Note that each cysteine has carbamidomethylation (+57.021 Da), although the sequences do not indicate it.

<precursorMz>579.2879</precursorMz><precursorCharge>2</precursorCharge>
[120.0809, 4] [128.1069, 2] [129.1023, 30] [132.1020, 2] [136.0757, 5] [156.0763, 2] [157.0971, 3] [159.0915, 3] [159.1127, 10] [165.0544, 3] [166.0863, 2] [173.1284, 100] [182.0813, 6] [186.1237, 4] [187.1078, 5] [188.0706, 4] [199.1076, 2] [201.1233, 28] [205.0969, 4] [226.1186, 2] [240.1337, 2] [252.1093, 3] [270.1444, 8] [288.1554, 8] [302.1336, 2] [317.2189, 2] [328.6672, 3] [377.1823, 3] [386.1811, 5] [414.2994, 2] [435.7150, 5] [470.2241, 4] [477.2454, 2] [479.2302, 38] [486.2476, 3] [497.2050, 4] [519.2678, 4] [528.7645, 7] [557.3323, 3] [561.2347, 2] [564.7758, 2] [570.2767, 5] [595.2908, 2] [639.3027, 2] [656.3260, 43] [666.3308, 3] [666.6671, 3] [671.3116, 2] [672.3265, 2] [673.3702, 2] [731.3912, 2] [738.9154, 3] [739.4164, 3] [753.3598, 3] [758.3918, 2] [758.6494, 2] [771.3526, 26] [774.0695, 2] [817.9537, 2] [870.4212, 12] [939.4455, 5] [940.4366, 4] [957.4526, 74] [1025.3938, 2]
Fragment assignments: 159.0915: Imm-W, 159.1127: internal VS-CO, 173.1284: a2, 187.1078: internal VS, 201.1233: b2, 205.0969: y1, 270.1444: b3-H2O, 288.1554: b3, 302.1336: internal SVD, 328.6672: y5^2, 386.1811: y6^2, 435.7150: y7^2, 470.2241: y8-H2O^2, 477.2454: b9^2, 479.2302: y8^2, 519.2678: y4, 528.7645: y9^2, 656.3260: y5, 771.3526: y6, 870.4212: y7, 939.4455: y8-H2O, 957.4526: y8
Leading candidate: TVSVDHRGTW (prob. 99%)
Modifications: none | Molecular formula: C50H76N16O16 | Calculated mass: 1156.5625 Da | Mass error: -1.1 ppm | Source protein: Translocon-associated protein subunit delta (SSR4, P51571) | Position in protein: 133-142 | Precursor neutral mass: 1156.561 Da

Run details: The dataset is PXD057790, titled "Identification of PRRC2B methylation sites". Organism of origin: Homo sapiens. The study asks whether arginines in the RG-rich regions of the human RNA-binding protein PRRC2B are methylated. HA-tagged PRRC2B was immunoprecipitated from transfected HEK 293T cells, digested with chymotrypsin and analysed by LC-MS/MS to map methylated arginines. Sample conditions: strain: HEK 293T; extract: chymotrypsin digest. The sample was digested using chymotrypsin. Acquisition: HCD on Q Exactive.